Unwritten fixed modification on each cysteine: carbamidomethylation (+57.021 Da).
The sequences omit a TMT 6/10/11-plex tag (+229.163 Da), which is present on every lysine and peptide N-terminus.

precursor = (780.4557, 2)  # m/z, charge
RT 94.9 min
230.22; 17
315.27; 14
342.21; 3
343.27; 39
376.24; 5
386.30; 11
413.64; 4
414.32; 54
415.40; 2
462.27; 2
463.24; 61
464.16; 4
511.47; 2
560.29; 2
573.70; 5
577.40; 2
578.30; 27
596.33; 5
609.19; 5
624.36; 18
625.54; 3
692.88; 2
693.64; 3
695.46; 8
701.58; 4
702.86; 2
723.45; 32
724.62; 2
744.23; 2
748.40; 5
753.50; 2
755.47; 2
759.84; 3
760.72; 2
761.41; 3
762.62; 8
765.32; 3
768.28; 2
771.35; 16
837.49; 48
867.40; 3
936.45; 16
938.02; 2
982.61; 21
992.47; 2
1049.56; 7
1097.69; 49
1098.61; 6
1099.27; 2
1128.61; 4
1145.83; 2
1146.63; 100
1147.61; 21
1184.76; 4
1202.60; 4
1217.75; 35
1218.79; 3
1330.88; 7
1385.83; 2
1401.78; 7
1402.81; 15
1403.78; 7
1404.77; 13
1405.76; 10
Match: LAPLVGSDDSK
ID confidence: 99%
PTMs: only the fixed ones; Elemental formula: C63[13C]8H120N14[15N]2O22; Theoretical neutral mass: 1558.8972 Da; Share of listed intensity explained: 80%; Bonds covered: 9 of 10; Protein match: Sperm-associated antigen 6 (PAPYR_1428, A0ABQ8USW8); Residues: 213-223; Species: Paratrimastix pyriformis; Observed mass: 1558.897 Da; Peptide ends: one end was not made by the enzyme; Residues the ladder does not order: G6-S7
Explained peaks: 376.24 = y1 | 463.24 = y2 | 578.30 = y3 | 837.49 = y6 | 936.45 = y7 | 1049.56 = y8 | 1146.63 = y9 | 1217.75 = y10 | 343.27 = b1 | 414.32 = b2 | 511.47 = b3 | 624.36 = b4 | 723.45 = b5 | 867.40 = b7 | 982.61 = b8 | 1097.69 = b9 | 1184.76 = b10 | 560.29 = y3-H2O | 1128.61 = y9-H2O | 315.27 = a1 | 386.30 = a2 | 596.33 = a4 | 695.46 = a5 | 771.35 = prec-H2O 2+ | 415.40 = b2 13C | 464.16 = y2 13C | 625.54 = b4 13C | 724.62 = b5 13C | 1098.61 = b9 13C | 1147.61 = y9 13C | 1218.79 = y10 13C

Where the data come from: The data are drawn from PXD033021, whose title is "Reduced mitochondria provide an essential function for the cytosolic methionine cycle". Organism: Paratrimastix pyriformis. Recorded for this sample: material: cells; tmt channels: differential centrifugation subcellular fractions (LOPIT). The proteins underwent trypsin digestion. The instrument in this experiment was Orbitrap Fusion; ions were fragmented by CID. Fragment masses are of low resolution, good to about 0.5 m/z.